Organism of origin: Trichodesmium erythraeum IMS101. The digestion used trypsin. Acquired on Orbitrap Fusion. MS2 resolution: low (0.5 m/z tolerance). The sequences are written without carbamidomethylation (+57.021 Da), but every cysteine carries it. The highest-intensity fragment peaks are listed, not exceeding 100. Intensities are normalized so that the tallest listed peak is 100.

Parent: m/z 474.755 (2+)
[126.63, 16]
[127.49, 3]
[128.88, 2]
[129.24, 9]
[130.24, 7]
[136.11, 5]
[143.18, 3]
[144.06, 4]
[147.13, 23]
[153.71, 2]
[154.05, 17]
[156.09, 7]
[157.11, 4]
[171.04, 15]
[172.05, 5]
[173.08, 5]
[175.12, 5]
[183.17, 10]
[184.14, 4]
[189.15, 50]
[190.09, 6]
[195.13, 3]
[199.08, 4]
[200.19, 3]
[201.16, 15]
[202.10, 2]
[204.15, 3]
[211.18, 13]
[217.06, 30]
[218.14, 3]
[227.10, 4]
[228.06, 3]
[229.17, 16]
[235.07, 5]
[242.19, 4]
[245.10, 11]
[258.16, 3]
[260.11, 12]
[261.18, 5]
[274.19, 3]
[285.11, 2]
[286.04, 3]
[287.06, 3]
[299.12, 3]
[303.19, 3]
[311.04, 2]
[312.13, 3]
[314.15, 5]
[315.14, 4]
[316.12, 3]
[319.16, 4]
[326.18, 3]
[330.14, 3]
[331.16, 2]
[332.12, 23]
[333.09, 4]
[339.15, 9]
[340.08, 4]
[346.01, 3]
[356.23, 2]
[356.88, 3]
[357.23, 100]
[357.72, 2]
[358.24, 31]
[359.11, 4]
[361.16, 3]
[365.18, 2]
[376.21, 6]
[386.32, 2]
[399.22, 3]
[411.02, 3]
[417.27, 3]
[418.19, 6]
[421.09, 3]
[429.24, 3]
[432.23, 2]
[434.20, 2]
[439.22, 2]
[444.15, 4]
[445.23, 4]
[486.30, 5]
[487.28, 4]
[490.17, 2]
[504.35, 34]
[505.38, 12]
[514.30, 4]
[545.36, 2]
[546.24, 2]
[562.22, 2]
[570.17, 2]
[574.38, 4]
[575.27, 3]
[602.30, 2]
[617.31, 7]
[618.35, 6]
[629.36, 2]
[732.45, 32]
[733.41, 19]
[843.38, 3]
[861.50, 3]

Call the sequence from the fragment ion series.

At charge 2+, a precursor m/z of 474.755 gives a neutral mass of 947.495 Da.

The y-ion series, read from the C-terminus, with a start of 19.018 (water plus a proton):
y1 147.13: +128.11 = K/Q
y2 260.11: +112.98 = L/I
y3 357.23: +97.12 = P
y4 504.35: +147.12 = F
y6 732.45: +228.10 = a mass that would fit D + L/I, or E + V, or M + P, or N + N
y7 861.50: +129.05 = E
Step from the last y ion to MH+: 87.00 = S

We read the b series from the N-terminus, starting from a proton (1.007):
b2 217.06: +216.05 = a mass that would fit D + T, or E + S
b3 332.12: +115.06 = D
b4 445.23: +113.11 = L/I

The matched peptide reads SEDIFPLK and has a calculated mass of 947.496 Da. The masses do not tell L from I or K from Q, so that choice is not read from the ladders.

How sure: 0.99
Identified fragments: 147.13 = y1 | 189.15 = a2 | 199.08 = b2-H2O | 217.06 = b2 | 242.19 = y2-H2O | 260.11 = y2 | 314.15 = b3-H2O | 332.12 = b3 | 339.15 = y3-H2O | 357.23 = y3 | 445.23 = b4 | 504.35 = y4 | 505.38 = y4 iso1 | 732.45 = y6 | 733.41 = y6 iso1 | 861.50 = y7